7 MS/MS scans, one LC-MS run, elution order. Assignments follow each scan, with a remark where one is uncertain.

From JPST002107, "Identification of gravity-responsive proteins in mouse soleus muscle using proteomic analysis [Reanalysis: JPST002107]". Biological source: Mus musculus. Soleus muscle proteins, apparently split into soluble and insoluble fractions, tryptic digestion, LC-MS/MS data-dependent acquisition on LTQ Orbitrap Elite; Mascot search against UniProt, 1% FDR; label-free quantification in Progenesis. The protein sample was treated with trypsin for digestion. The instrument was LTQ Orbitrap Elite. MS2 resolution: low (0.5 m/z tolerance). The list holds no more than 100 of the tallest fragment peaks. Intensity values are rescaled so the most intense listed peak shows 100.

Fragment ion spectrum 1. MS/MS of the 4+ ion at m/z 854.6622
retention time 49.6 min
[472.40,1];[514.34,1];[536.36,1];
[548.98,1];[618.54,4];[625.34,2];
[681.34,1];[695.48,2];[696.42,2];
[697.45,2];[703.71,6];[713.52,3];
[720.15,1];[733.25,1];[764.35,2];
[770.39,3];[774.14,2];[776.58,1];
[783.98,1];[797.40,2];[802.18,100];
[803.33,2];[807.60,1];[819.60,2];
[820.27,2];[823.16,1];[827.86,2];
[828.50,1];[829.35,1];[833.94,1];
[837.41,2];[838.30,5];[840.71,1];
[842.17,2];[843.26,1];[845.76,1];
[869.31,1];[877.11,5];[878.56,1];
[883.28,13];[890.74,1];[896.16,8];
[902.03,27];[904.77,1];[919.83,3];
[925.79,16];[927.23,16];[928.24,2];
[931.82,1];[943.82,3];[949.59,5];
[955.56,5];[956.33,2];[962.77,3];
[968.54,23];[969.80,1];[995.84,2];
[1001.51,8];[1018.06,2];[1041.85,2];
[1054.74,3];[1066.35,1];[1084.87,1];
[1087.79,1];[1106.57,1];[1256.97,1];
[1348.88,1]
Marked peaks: no ion series assigned
What it could be: none found

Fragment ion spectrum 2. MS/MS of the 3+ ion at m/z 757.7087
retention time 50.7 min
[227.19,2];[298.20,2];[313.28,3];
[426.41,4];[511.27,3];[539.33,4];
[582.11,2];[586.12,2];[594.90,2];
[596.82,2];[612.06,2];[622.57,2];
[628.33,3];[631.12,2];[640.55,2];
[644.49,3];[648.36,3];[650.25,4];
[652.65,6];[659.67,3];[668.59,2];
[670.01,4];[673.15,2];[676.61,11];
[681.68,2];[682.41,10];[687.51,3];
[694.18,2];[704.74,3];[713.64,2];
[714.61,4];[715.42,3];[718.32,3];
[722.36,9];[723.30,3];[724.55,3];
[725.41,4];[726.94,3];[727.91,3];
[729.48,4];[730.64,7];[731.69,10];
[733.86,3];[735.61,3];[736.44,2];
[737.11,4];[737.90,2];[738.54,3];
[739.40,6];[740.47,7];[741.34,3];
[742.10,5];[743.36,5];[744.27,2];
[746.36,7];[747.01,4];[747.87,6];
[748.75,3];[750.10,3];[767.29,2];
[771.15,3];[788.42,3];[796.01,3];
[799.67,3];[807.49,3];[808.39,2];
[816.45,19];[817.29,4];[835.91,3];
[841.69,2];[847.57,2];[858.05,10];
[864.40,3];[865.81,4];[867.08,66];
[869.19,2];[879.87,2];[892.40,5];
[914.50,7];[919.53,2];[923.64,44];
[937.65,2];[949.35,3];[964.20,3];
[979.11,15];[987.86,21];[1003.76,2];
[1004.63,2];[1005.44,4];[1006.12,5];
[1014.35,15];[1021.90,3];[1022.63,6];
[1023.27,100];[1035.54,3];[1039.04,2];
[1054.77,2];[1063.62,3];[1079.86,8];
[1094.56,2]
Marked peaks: 648.36 y5+ | 864.40 y7+ +SE | 1094.56 y9+ +TE | 816.45 y14++ | 867.08 y15++ +T | 923.64 y16++ +I | 987.86 y17++ +Q | 1023.27 y18++ +A | 682.41 y18+++ | 1079.86 y19++ +L | 227.19 b2+ +IL | 298.20 b3+ +A | 426.41 b4+ +Q | 539.33 b5+ +I | 858.05 y15-H2O++ | 1014.35 y18-H2O++ or y18-NH3++
What it could be:
1. ILAQITGTEHLTESEND[+57.0215]NTK, probability 0.55
2. ILAQITGTEHLTESENDNTK[+57.0215], probability 0.10

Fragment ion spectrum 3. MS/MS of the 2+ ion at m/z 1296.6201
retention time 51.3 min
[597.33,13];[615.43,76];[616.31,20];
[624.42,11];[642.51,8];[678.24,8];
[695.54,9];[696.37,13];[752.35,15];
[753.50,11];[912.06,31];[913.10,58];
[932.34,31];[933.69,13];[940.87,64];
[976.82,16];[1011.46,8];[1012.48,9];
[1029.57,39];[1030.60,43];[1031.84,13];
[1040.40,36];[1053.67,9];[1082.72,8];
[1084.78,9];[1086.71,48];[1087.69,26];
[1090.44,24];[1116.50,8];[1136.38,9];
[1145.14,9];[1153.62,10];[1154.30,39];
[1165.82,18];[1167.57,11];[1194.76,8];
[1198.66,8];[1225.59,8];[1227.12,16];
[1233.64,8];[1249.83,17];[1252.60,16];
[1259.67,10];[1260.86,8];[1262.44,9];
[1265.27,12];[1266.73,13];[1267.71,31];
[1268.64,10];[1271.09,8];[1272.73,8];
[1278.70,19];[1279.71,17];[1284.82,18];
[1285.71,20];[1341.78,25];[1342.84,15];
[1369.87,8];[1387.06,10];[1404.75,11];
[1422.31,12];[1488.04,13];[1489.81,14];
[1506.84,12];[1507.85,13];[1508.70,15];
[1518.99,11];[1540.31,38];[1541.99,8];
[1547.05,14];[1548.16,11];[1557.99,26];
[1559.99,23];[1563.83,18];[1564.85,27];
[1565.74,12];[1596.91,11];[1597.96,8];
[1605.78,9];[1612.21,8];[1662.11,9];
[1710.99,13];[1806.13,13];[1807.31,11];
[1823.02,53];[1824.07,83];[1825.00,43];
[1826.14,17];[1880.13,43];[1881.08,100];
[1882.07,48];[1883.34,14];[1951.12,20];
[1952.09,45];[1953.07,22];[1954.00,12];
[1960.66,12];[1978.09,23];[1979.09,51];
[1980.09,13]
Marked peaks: 615.43 y7+ | 932.34 y10+ +P[+15.9949]GF | 1029.57 y11+ +P | 1086.71 y12+ +G | 1284.82 y14+ +PT | 1341.78 y15+ +G | 1596.91 y18+ +GPT | 1823.02 y20+ +P[+15.9949]P[+15.9949] | 912.06 y20++ | 1880.13 y21+ +G | 940.87 y21++ | 1951.12 y22+ +A | 1040.40 y24++ +GA | 1153.62 y27++ +GAV | 642.51 b8+ | 1053.67 b13+ | 1506.84 b18+ | 1563.83 b19+ +G | 1978.09 b23+ | 597.33 y7-H2O+ | 1266.73 y14-H2O+ | 624.42 b8-H2O+ | 695.54 b9-H2O+ | 696.37 b9-NH3+ | 752.35 b10-H2O+ | 1233.64 b15-H2O+ | 1489.81 b18-NH3+ | 616.31 y7+ isotope | 1087.69 y12+ isotope | 1342.84 y15+ isotope | 1507.85 b18+ isotope | 1597.96 y18+ isotope
What it could be:
1. GNDGAVGAAGP[+15.9949]P[+15.9949]GPTGPTGPP[+15.9949]GFP[+15.9949]GAVGAK, probability 0.55
2. GNDGAVGAAGPP[+15.9949]GP[+15.9949]TGPTGPP[+15.9949]GFP[+15.9949]GAVGAK, probability 0.15

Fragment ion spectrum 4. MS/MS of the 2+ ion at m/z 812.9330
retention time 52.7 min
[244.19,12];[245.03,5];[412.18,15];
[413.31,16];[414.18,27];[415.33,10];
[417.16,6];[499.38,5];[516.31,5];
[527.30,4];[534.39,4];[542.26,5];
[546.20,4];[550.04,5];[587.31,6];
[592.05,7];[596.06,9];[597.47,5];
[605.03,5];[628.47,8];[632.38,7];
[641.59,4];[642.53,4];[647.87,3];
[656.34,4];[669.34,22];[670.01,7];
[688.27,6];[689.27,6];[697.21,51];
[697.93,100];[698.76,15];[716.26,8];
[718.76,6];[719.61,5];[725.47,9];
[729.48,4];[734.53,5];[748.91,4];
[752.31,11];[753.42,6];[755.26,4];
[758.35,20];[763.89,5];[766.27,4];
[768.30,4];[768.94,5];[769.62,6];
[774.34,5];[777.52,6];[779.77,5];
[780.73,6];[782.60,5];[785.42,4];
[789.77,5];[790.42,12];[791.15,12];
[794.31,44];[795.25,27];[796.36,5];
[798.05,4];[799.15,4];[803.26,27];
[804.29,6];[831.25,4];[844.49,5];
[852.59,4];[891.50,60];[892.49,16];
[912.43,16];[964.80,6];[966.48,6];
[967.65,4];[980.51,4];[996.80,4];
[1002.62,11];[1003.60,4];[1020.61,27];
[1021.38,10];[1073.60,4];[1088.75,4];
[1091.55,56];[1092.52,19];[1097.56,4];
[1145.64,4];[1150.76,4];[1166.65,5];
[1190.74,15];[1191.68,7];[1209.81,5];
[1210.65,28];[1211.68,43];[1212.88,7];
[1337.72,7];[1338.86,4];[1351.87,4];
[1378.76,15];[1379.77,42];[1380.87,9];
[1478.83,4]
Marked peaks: 794.31 y6+ | 891.50 y7+ +P | 1020.61 y8+ +E | 1091.55 y9+ +A | 1190.74 y10+ +V | 596.06 y10++ | 1337.72 y11+ +F | 669.34 y11++ | 534.39 b5+ | 734.53 b7+ +AE | 1145.64 b10+ +PK[+57.0215]E | 1379.77 b12+ +SF | 1478.83 b13+ +V | 777.52 y6-NH3+ | 1002.62 y8-H2O+ | 1073.60 y9-H2O+ | 417.16 b4-H2O+ | 516.31 b5-H2O+ | 587.31 b6-H2O+ | 716.26 b7-H2O+ | 795.25 y6+ isotope | 892.49 y7+ isotope | 1092.52 y9+ isotope | 1191.68 y10+ isotope | 1338.86 y11+ isotope | 1380.87 b12+ isotope
What it could be:
1. TSVFVAEPK[+57.0215]ESFVK, probability 0.45
2. TSVFVAEPKE[+57.0215]SFVK, probability 0.25

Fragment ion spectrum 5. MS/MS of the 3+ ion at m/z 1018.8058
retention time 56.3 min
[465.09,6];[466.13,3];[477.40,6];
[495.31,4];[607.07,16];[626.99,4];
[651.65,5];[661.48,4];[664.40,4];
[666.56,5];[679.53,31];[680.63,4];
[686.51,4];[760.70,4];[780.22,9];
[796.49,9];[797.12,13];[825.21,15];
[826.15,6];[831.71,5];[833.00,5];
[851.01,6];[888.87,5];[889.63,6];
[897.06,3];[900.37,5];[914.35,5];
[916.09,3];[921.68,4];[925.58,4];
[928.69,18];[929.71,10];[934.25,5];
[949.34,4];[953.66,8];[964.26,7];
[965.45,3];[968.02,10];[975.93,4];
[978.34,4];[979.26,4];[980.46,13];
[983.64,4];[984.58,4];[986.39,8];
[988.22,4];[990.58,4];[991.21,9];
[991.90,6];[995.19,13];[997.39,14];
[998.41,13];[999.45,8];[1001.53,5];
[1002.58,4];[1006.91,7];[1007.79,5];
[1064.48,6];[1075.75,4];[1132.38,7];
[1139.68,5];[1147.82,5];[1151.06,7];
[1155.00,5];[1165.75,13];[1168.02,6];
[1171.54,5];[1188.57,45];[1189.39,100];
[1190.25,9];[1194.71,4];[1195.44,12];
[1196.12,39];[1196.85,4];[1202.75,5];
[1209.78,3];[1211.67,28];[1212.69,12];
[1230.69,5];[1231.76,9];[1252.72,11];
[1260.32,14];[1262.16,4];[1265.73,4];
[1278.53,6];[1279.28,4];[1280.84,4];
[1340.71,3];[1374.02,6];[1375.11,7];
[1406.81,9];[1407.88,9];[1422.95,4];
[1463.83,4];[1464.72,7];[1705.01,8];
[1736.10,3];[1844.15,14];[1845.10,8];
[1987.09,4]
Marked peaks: 928.69 y10+ | 1211.67 y13+ +PGE | 1340.71 y14+ +E | 796.49 y17++ +PPG | 825.21 y18++ +G | 991.21 y21++ +GFQ | 1188.57 y25++ | 1252.72 y27++ +GA | 679.53 b8+ | 1406.81 b15+ | 1463.83 b16+ +G | 1844.15 b20+ | 1194.71 y13-NH3+ | 661.48 b8-H2O+ | 680.63 b8+ isotope | 929.71 y10+ isotope | 1212.69 y13+ isotope | 1407.88 b15+ isotope | 1845.10 b20+ isotope
What it could be:
1. GLP[+15.9949]GPP[+15.9949]GAP[+15.9949]GPQGFQGPPGEPGEPGGSGPM[+15.9949]GPR, probability 0.25
2. GLP[+15.9949]GP[+15.9949]PGAP[+15.9949]GPQGFQGPPGEPGEP[+15.9949]GGSGPMGPR, probability 0.05

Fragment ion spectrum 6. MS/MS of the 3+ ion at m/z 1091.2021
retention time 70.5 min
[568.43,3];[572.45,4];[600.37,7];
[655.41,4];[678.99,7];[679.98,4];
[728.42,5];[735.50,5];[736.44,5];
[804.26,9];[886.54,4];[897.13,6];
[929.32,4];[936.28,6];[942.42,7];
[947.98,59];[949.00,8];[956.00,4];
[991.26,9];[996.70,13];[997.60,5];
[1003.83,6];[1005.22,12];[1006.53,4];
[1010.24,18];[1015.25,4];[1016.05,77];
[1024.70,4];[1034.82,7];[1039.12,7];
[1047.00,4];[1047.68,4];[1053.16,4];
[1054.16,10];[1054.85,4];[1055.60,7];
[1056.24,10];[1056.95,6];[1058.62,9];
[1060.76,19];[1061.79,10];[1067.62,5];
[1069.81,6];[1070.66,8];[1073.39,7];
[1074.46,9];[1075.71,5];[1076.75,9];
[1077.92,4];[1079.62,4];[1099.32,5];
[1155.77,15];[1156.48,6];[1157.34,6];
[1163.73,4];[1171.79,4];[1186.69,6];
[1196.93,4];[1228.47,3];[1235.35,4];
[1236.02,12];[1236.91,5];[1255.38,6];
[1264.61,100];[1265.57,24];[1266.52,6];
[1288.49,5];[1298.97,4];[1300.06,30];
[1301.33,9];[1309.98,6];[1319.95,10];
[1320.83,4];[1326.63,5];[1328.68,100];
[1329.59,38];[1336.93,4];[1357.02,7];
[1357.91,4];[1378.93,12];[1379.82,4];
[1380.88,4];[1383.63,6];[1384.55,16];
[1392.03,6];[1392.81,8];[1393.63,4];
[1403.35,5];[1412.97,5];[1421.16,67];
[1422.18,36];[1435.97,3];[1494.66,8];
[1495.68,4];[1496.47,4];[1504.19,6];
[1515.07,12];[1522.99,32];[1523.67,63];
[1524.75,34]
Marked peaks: no ion series assigned
What it could be: no peptide assigned

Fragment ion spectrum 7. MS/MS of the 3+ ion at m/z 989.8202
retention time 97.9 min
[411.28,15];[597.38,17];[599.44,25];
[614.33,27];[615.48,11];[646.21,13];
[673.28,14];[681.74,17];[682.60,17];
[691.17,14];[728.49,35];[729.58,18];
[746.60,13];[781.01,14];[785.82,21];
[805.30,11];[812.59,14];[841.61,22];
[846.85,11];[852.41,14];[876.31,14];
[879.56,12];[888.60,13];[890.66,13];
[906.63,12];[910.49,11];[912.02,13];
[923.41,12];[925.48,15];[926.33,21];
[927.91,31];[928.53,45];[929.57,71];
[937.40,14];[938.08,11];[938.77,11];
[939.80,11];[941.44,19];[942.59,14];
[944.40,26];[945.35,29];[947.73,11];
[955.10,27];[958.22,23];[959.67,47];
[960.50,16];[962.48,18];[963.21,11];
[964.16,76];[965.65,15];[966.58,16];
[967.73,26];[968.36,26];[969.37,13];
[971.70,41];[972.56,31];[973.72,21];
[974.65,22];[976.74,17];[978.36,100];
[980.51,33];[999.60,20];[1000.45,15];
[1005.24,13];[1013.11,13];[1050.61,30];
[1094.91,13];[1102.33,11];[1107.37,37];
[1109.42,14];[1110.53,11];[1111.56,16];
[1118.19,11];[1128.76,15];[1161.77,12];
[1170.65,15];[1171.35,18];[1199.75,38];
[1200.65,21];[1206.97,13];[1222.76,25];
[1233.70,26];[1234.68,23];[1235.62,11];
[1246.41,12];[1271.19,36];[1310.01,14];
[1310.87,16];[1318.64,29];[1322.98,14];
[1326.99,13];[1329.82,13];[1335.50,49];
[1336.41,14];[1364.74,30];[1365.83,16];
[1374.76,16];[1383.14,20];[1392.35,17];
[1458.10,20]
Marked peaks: 599.44 y5+ | 728.49 y6+ +E | 841.61 y7+ +L | 928.53 y8+ +S | 999.60 y9+ +A | 1128.76 y10+ +E | 1199.75 y11+ +A | 1170.65 y21++ | 1335.50 y24++ +EAE | 411.28 b3-NH3+ | 1222.76 b10-NH3+ | 1000.45 y9+ isotope | 1200.65 y11+ isotope
What it could be:
1. [+57.0215]-QLEAEKLELQSALEEAEASLEHEEGK, probability 0.50
2. QLE[+57.0215]AEKLELQSALEEAEASLEHEEGK, probability 0.10